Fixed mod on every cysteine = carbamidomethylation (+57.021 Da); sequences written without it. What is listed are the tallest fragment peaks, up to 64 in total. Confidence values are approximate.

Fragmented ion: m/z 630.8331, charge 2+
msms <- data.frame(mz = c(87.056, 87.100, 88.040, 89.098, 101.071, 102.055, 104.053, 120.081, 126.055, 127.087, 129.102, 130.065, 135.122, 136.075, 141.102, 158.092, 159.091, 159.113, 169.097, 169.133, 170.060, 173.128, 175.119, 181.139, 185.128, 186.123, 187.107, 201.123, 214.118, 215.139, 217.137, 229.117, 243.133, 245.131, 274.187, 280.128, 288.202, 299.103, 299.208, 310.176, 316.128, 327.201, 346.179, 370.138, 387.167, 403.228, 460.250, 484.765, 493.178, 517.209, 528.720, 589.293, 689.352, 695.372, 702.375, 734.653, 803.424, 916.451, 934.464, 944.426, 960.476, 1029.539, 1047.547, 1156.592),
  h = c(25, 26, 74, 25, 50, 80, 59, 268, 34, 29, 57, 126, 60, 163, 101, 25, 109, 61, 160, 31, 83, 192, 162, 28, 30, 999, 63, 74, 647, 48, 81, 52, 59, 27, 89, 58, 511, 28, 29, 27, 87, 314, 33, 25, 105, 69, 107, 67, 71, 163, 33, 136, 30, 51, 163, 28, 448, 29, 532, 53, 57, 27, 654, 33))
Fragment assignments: [(175.12, "y(1)"), (288.20, "y(2)"), (403.23, "y(3)"), (460.25, "y(4)"), (589.29, "y(5)"), (702.38, "y(6)"), (803.42, "y(7)"), (934.46, "y(8)"), (1047.55, "y(9)"), (214.12, "b(2)"), (327.20, "b(3)"), (158.09, "y(1)-NH3"), (916.45, "y(8)-H2O"), (1029.54, "y(9)-H2O"), (310.18, "b(3)-NH3"), (87.06, "a(1)"), (186.12, "a(2)"), (299.21, "a(3)"), (201.12, "internal-DI-CO"), (215.14, "internal-TL"), (217.14, "internal-LM-CO"), (229.12, "internal-DI"), (243.13, "internal-LE"), (245.13, "internal-LM"), (346.18, "internal-LMT"), (88.04, "immonium D"), (102.06, "immonium E"), (104.05, "immonium M")]
Match: NVLMTLEGDIR
Estimated confidence: 99%
Modified residues: none
Calculated mass: 1259.6544 Da
Organism: Homo sapiens
Precursor neutral mass: 1259.652 Da

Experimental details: organism=Homo sapiens. Recorded for this sample: run type: fraction series; material: primary fibroblasts, quiescent; genotype: mixed 1:1: Atg5 knockout and wild type with vector; method: SILAC 13C6 Arg/Lys heavy (wild type) vs light (Atg5-/-), high-pH fractionation, Q Exactive; silac mix: heavy wild type plus vector, light Atg5-/-; fraction: fraction 3. Fragmented by HCD.